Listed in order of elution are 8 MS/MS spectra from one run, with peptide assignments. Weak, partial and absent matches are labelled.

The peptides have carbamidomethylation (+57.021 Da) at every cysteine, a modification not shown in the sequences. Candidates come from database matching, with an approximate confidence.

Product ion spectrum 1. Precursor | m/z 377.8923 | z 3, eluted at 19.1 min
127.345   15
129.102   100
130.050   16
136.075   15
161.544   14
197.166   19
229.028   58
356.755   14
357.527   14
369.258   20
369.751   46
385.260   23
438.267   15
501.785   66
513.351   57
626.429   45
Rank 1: KKQKLMARE [40%]
Measured neutral mass: 1130.655 Da
What each peak is:
m/z 129.10: b2^2
m/z 130.05: y1-H2O
m/z 385.26: b3
m/z 513.35: b4
m/z 626.43: b5

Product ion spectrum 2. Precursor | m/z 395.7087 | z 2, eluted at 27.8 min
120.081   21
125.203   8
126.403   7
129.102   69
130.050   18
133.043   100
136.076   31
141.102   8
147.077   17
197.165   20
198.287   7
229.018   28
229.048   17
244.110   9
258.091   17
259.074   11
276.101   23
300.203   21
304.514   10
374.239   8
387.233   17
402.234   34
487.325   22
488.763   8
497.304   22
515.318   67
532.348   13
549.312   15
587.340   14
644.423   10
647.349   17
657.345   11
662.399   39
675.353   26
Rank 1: KSSVLCP [80%]
Measured neutral mass: 789.403 Da
What each peak is:
m/z 133.04: immonium C(cam)
m/z 258.09: y2-H2O
m/z 276.10: y2
m/z 374.24: a4
m/z 402.23: b4
m/z 487.33: a5
m/z 497.30: b5-H2O
m/z 515.32: b5
m/z 657.35: b6-H2O
m/z 675.35: b6

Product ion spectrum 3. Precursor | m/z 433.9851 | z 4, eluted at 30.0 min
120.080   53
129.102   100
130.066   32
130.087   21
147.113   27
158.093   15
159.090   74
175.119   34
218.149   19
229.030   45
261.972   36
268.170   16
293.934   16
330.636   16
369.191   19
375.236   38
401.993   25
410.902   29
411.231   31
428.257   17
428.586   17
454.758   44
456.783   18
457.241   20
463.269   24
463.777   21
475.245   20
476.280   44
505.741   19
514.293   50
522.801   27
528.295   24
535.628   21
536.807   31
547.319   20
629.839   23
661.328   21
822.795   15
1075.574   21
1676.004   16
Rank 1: KRINREQFWEQAK [90%]
Share of listed intensity explained: 43%; Bonds covered: 5 of 12; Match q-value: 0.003; Organism: Homo sapiens; Measured neutral mass: 1731.911 Da
What each peak is:
m/z 120.08: immonium F
m/z 129.10: y1-H2O
m/z 130.09: y1-NH3
m/z 147.11: y1
m/z 159.09: immonium W
m/z 218.15: y2
m/z 454.76: b7-NH3^2
m/z 457.24: y4-H2O
m/z 463.27: b7^2
m/z 475.25: y4
m/z 528.30: b8-NH3^2
m/z 536.81: b8^2
m/z 629.84: b9^2
m/z 661.33: y5

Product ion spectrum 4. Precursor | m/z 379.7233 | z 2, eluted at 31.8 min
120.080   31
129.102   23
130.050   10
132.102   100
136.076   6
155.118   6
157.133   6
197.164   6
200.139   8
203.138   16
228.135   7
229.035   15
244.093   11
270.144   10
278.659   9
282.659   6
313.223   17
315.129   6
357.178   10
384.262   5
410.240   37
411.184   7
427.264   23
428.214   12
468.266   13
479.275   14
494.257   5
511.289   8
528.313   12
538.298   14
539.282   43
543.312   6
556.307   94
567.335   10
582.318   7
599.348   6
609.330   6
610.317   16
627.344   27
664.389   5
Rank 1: KALNEAL [85%]
Share of listed intensity explained: 72%; Bonds covered: 5 of 6; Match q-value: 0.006; Organism: Homo sapiens; Measured neutral mass: 757.432 Da
What each peak is:
m/z 132.10: y1
m/z 200.14: b2
m/z 203.14: y2
m/z 228.14: internal LN
m/z 244.09: internal NE
m/z 270.14: b5-NH3^2
m/z 278.66: b5^2
m/z 313.22: b3
m/z 315.13: internal NEA
m/z 357.18: internal LNE
m/z 410.24: b4-NH3
m/z 427.26: b4
m/z 428.21: y4-H2O
m/z 528.31: a5
m/z 538.30: b5-H2O
m/z 539.28: b5-NH3
m/z 556.31: b5
m/z 599.35: a6
m/z 609.33: b6-H2O
m/z 610.32: b6-NH3
m/z 627.34: b6

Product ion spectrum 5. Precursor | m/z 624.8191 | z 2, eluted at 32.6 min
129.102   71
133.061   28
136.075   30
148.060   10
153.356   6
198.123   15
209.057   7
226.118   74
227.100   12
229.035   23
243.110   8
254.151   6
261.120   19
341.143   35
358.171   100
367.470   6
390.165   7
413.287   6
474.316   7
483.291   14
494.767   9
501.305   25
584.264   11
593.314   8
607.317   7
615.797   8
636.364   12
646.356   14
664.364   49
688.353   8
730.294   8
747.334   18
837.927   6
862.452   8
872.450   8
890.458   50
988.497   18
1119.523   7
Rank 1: not identified
Measured neutral mass: 1247.624 Da

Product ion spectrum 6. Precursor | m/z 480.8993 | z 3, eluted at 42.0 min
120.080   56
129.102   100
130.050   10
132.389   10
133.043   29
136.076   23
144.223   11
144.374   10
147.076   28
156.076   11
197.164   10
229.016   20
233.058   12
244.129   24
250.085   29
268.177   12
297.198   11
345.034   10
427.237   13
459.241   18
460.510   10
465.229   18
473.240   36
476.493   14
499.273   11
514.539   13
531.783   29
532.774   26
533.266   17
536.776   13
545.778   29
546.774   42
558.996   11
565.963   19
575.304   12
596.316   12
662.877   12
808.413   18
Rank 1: KQWHVEHFVCA [90%]
Share of listed intensity explained: 27%; Bonds covered: 4 of 10; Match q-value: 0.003; Measured neutral mass: 1439.676 Da
What each peak is:
m/z 120.08: b2-H2O^2
m/z 133.04: immonium C(cam)
m/z 250.09: y2
m/z 473.24: b7^2
m/z 546.77: b8^2
m/z 808.41: b6

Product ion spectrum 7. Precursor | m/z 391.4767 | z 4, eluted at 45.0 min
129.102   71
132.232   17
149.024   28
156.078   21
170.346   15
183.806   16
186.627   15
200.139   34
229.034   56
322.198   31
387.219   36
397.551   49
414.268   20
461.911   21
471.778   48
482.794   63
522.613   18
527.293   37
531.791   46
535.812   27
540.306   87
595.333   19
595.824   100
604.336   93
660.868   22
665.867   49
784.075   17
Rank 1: KNLQDLVRGIRNH [90%]
Share of listed intensity explained: 47%; Bonds covered: 4 of 12; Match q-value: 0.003; Organism: Homo sapiens; Measured neutral mass: 1561.878 Da
What each peak is:
m/z 156.08: y1
m/z 322.20: y8^3
m/z 387.22: precursor-NH3^4
m/z 482.79: y8^2
m/z 531.79: y9-NH3^2
m/z 540.31: y9^2
m/z 595.33: y10-H2O^2
m/z 595.82: y10-NH3^2
m/z 604.34: y10^2

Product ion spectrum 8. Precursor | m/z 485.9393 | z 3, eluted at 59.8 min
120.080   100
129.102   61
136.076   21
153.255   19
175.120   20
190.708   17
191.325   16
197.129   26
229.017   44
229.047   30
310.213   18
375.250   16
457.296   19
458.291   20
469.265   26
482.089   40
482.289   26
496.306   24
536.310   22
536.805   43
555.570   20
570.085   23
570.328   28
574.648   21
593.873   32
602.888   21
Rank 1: unassigned
Measured neutral mass: 1454.796 Da

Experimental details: The origin of the sample is Homo sapiens. Recorded for this sample: material: frontal cortex; clinical group: Alzheimer's disease. The digesting enzyme was Lys-N. Mass spectrometer: Orbitrap Eclipse. Fragmentation method: HCD.